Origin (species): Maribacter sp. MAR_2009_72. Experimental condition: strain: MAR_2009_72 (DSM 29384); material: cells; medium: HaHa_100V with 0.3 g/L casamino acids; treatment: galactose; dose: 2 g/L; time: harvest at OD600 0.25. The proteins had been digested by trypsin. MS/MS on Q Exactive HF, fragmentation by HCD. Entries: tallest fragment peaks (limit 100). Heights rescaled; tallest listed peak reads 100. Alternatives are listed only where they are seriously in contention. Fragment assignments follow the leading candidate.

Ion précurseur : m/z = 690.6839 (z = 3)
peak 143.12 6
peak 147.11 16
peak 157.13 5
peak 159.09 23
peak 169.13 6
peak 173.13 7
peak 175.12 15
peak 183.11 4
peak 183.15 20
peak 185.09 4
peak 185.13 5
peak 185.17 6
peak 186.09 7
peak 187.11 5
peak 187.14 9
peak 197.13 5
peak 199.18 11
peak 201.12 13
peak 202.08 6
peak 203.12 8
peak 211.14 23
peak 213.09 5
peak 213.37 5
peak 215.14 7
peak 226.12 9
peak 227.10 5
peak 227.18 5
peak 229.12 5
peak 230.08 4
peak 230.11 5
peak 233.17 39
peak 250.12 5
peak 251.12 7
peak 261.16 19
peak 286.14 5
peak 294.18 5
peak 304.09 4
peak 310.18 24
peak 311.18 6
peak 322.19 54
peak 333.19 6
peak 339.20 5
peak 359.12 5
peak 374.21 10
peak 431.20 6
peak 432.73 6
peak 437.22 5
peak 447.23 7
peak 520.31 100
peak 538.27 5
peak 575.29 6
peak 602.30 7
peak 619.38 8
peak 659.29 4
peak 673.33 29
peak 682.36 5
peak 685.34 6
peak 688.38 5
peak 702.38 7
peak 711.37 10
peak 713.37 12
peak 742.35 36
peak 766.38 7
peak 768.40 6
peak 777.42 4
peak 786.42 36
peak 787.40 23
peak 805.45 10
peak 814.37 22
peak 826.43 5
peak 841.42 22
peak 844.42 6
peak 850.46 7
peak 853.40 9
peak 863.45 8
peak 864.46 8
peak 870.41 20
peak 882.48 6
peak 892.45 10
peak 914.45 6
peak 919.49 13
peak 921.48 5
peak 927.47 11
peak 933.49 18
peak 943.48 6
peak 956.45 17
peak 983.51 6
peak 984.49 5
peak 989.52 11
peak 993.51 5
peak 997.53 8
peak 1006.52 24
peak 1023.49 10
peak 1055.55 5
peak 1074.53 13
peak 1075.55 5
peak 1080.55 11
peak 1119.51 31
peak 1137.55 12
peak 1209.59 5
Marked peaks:
y1 +K: 147.11
y2 +Y: 310.18
y4 +PL: 520.31
y5 +V: 619.38
y7 +DA: 805.45
y8 +N: 919.49
y9 +S: 1006.52
y10 +M: 1137.55
y16++: 914.45
b5: 602.30
b6 +A: 673.33
b7 +L: 786.42
b8 +F: 933.49
b2-NH3: 226.12
int(DAV): 286.14
int(PLY): 374.21
int(DMLA): 431.20
ID: NKDMLALFMSNDAVPLYK
ID confidence: very strong, 99%
Mods: none; Calculated monoisotopic mass: 2069.0326 Da; Precursor error: -1.3 ppm; Matched intensity: 29%; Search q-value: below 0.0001; Measured neutral mass: 2069.030 Da